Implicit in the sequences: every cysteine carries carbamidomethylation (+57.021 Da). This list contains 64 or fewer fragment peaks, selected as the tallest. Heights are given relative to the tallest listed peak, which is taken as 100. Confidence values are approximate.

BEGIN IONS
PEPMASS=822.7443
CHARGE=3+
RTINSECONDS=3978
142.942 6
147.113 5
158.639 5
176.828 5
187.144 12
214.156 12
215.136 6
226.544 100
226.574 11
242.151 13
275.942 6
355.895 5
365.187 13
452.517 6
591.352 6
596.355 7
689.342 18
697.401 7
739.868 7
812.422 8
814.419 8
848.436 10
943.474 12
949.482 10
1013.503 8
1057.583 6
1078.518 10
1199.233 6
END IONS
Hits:
* TLNPYNTALTPGGSSGGESALIAM[+15.9949]K: fairly confident, 90%
Monoisotopic mass: 2465.2108 Da
Precursor mass error: +0.1 ppm
Bond coverage: 6 of 24
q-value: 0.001
From protein: amidase (FOMPIDRAFT_130741, S8EQX9)
Observed mass: 2465.211 Da
Residues the ladder does not order: T1-L2, N3-L9, P11-A20, A23-M24
What each peak is:
- 147.113: y1
- 187.144: a2
- 215.136: b2
- 365.187: y3
- 591.352: y5
- 689.342: y15^2
- 739.868: y16^2

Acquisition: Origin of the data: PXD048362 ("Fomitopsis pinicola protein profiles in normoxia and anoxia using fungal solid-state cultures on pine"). Sample origin: Fomitopsis pinicola. Peptides were produced with trypsin as the protease. MS used: Orbitrap Exploris 480.